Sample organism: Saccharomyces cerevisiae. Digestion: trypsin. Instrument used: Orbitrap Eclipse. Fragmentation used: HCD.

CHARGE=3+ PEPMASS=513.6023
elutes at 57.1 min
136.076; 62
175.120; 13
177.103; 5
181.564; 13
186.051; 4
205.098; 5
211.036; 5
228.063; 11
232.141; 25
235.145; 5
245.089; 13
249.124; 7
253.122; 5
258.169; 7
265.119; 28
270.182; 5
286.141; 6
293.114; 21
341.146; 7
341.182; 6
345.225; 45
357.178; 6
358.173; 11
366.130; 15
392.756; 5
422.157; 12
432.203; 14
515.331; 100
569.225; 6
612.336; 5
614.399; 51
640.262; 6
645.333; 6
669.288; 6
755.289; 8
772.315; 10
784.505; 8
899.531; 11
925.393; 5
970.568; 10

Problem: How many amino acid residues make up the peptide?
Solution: A total of 12 residues.

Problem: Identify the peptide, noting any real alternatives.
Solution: YEEFADK(ac)VK(ac)LGR [0.90]

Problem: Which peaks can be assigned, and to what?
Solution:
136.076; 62 Imm-Y
175.120; 13 y_1
177.103; 5 n/a
181.564; 13 n/a
186.051; 4 n/a
205.098; 5 n/a
211.036; 5 n/a
228.063; 11 n/a
232.141; 25 y_2
235.145; 5 n/a
245.089; 13 n/a
249.124; 7 n/a
253.122; 5 n/a
258.169; 7 y_4^2+
265.119; 28 a_2
270.182; 5 internal-K(ac)V
286.141; 6 internal-DK(ac)
293.114; 21 b_2
341.146; 7 n/a
341.182; 6 n/a
345.225; 45 y_3
357.178; 6 internal-ADK(ac)
358.173; 11 n/a
366.130; 15 n/a
392.756; 5 y_6^2+
422.157; 12 b_3
432.203; 14 n/a
515.331; 100 y_4
569.225; 6 b_4
612.336; 5 n/a
614.399; 51 y_5
640.262; 6 b_5
645.333; 6 n/a
669.288; 6 n/a
755.289; 8 b_6
772.315; 10 n/a
784.505; 8 y_6
899.531; 11 y_7
925.393; 5 b_7
970.568; 10 y_8

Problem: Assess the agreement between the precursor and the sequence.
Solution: The calculated m/z equals 513.5998; accordingly, the error equals +4.8 ppm.

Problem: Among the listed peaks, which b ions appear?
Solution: b2, b3, b4, b5, b6 and b7.